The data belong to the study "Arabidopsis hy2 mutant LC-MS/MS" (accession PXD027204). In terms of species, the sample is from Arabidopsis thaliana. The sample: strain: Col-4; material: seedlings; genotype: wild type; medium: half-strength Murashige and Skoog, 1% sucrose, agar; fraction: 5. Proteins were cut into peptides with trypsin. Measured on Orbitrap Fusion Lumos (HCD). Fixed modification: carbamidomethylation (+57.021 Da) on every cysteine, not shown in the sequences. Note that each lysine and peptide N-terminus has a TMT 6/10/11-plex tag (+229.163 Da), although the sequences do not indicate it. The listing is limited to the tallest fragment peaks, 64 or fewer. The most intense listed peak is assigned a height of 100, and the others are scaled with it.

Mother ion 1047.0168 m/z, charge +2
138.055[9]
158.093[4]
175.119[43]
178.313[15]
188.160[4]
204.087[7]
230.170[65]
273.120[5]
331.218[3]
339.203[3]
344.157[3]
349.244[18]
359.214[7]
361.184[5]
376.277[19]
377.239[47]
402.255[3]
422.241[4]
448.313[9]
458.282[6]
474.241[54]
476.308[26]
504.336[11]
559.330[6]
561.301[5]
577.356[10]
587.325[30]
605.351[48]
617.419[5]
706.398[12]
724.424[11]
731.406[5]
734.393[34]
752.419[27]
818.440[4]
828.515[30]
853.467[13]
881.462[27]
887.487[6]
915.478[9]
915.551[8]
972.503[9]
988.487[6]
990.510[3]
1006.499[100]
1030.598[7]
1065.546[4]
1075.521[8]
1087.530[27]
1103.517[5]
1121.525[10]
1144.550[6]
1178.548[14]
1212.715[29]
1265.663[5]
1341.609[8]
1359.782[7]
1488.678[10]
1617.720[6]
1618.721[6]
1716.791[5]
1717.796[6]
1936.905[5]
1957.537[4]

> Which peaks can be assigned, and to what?
158.093 = y1-NH3 | 175.119 = y1 | 230.170 = cleaved tag | 273.120 = y2-NH3 | 344.157 = y3-NH3 | 349.244 = a1 | 361.184 = y3 | 377.239 = b1 | 448.313 = a2 | 476.308 = b2 | 561.301 = y5 | 577.356 = a3 | 605.351 = b3 | 724.424 = a4 | 731.406 = y7 | 752.419 = b4 | 818.440 = y8 | 887.487 = a5 | 915.478 = b5 | 972.503 = b6 | 988.487 = y10-H2O | 1006.499 = y10 | 1087.530 = b7 | 1103.517 = y11-H2O | 1121.525 = y11 | 1144.550 = b8 | 1178.548 = y12 | 1341.609 = y13 | 1488.678 = y14 | 1617.720 = y15 | 1618.721 = y15 M+1 | 1716.791 = y16 | 1717.796 = y16 M+1

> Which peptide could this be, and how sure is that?
1. FVEFYGN[Deamidated]GMSGLSLADR (confidence 99%)

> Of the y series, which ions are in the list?
y1, y3, y5, y7, y8, y10, y11, y12, y13, y14, y15 and y16.

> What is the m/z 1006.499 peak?
The annotation at m/z 1006.499 is y10, which stands for the last 10 residues (GMSGLSLADR), charge 1+.

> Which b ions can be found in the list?
b1, b2, b3, b4, b5, b6, b7 and b8.